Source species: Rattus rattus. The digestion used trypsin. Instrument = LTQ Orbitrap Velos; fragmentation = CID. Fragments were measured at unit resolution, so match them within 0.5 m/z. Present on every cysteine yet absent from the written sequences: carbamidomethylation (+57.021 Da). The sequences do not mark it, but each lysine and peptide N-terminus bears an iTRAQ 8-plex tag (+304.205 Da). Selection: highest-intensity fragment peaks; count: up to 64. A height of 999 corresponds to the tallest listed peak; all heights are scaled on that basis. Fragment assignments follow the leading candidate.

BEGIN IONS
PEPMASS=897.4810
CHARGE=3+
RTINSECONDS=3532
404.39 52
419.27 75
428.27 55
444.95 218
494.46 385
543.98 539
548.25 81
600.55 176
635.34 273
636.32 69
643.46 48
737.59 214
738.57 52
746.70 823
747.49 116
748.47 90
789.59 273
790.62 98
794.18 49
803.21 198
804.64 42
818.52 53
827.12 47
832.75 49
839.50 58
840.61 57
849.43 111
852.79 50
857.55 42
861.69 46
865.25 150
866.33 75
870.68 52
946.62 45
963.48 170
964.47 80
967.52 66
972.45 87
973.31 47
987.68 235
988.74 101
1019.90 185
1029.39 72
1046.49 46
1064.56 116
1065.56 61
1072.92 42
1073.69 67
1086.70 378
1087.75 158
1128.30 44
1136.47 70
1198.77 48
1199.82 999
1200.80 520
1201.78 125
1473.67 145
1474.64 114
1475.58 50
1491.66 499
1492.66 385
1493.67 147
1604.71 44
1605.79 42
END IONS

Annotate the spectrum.
y3+ +EDR (419.27); y4+ +E (548.25); y5+ +S (635.34); y7+ +TL (849.43); y8+ +N (963.48); y9+ +T (1064.56); y13+ (1491.66); y13++ (746.70); y14+ +I (1604.71); y14++ (803.21); b1+ +V (404.39); b5+ (789.59); b6++ +V (444.95); b7+ +V (987.68); b7++ (494.46); b8+ +V (1086.70); b8++ (543.98); b9+ +I (1199.82); b9++ (600.55); b16++ (972.45); y9-H2O+ (1046.49); y13-H2O+ (1473.67); y13-H2O++ (737.59); b4-H2O+ (643.46); b6-H2O+ (870.68); b17-H2O++ (1019.90); y5+ iso1 (636.32); b5+ iso1 (790.62); y8+ iso1 (964.47); b7+ iso1 (988.74); y9+ iso1 (1065.56); b8+ iso1 (1087.75); b9+ iso1 (1200.80); y13-H2O+ iso1 (1474.64); y13+ iso1 (1492.66); y14+ iso1 (1605.79)

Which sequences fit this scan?
VASVQVVVIPCGITNTLSEEDR
Certainty: almost certain, 99%
Other candidates: none in contention

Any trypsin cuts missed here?
None.